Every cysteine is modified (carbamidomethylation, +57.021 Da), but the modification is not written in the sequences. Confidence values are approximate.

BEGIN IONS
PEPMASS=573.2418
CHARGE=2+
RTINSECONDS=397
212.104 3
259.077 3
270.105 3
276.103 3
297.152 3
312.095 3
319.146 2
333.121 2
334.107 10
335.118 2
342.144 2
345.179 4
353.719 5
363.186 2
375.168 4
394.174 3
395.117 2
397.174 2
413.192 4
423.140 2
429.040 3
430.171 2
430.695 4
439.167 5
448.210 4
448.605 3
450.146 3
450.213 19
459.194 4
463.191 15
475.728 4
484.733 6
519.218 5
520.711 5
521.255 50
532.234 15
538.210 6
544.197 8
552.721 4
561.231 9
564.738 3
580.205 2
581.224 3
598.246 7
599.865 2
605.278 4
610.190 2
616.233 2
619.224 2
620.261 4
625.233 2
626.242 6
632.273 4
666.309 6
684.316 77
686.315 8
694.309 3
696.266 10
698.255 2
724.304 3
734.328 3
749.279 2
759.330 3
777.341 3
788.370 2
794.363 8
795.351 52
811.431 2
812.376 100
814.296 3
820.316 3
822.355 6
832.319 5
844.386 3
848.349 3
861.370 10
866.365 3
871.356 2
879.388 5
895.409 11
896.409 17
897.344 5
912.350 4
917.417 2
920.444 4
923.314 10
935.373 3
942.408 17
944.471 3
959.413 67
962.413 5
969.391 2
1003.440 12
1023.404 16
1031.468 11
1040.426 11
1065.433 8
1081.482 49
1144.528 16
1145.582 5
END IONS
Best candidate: DAM[Oxidation]QYASESK
Confidence in the match: very high, 99%
Modified residues: oxidation on M3
Explained intensity: 50%
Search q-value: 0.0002
Observed mass: 1144.469 Da
Order not shown by the fragments: D1-A2, S9-K10
Ion assignments: 276.10 [int M[Oxidation]Q]; 334.11 [b3]; 345.18 [y3-H2O]; 363.19 [y3]; 439.17 [int M[Oxidation]QY]; 450.21 [y4]; 521.26 [y5]; 561.23 [b5-CH4SO]; 564.74 [precursor-NH3^2+]; 625.23 [b5]; 666.31 [y6-H2O]; 684.32 [y6]; 696.27 [b6]; 794.36 [y7-H2O]; 795.35 [y7-NH3]; 812.38 [y7]; 895.41 [y8-CH4SO]; 912.35 [b8]; 935.37 [b9-CH4SO]; 959.41 [y8]

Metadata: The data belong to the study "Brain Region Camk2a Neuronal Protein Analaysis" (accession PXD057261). The analysed material came from Mus musculus. Conditions of this sample: extract: BONCAT-labelled protein enrichment (DBCO beads). The proteins were cleaved with trypsin. MS instrument: timsTOF Pro.